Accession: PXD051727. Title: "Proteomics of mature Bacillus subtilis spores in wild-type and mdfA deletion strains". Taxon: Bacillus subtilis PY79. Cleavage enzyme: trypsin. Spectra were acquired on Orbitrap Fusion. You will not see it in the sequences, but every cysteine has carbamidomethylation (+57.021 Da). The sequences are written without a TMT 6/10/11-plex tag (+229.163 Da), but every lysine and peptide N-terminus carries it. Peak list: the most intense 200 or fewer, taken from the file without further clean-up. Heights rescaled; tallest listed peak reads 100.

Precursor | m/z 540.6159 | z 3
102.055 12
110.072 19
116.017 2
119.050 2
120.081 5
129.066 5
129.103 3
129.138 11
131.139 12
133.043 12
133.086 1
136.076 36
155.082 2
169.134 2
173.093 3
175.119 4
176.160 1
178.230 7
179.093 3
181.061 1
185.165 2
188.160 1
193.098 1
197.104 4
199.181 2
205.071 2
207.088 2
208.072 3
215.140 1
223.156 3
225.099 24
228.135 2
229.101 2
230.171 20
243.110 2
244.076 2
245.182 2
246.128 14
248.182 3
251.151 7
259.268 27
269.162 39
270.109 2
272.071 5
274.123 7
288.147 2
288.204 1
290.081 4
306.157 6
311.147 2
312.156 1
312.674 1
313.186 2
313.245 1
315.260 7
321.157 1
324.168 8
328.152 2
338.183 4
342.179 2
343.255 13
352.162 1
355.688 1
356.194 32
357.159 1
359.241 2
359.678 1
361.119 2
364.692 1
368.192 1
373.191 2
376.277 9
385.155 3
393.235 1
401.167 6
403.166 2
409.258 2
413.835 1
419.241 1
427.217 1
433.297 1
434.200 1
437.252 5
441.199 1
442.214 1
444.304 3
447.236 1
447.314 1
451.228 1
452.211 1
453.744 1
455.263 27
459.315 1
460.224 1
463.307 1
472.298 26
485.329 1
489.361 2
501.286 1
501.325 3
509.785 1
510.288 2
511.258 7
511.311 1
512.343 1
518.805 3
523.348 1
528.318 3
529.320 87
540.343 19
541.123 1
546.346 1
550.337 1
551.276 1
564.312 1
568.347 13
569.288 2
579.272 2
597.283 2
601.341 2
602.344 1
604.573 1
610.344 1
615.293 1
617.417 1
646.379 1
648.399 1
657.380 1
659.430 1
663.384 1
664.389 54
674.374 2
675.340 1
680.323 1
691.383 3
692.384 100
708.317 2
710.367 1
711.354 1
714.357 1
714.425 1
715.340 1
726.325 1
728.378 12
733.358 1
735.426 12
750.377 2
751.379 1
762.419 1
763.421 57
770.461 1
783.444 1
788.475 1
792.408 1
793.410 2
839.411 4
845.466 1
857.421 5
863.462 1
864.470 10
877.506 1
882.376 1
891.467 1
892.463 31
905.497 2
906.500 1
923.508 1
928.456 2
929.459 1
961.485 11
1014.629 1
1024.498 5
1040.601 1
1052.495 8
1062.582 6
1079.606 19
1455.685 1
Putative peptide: LEGYAECIVSHL
Match confidence: 99%
Theoretical neutral mass: 1618.8228 Da; Precursor mass error: +1.9 ppm; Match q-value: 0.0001; Organism: Bacillus subtilis
Peak assignments: b4 (692.38), b3 (529.32), b5 (763.42), a4 (664.39), y2 (269.16), immonium Y (136.08), y3 (356.19), b6 (892.46), y4 (455.26), b2 (472.30), SH internal (225.10), intact tag (230.17), immonium H (110.07), CI-CO internal (246.13), y5 (568.35), b1 (343.26), immonium C(cam) (133.04), a5 (735.43), y6 (728.38), immonium E (102.06), tag reporter (131.14), tag reporter (129.14), a6 (864.47), VSH internal (324.17), b7 (1052.50), a1 (315.26), y2-H2O (251.15), CI internal (274.12), VSH-H2O internal (306.16), a7 (1024.50), EC-H2O internal (272.07), y4-H2O (437.25), y7 (857.42), EC internal (290.08), SH-CO internal (197.10), y7-H2O (839.41), y3-H2O (338.18), a2 (444.30), ECI-H2O internal (385.16), a3 (501.33), AEC internal (361.12), CIV internal (373.19), SH-H2O internal (207.09), y4^2 (228.14), y8 (928.46), b4-H2O (674.37), ECI internal (403.17), CIVS internal (460.22), y5-H2O (550.34), b3-H2O (511.31), y6^2 (364.69), y6-H2O^2 (355.69), y6-H2O (710.37), y8 iso1 (929.46)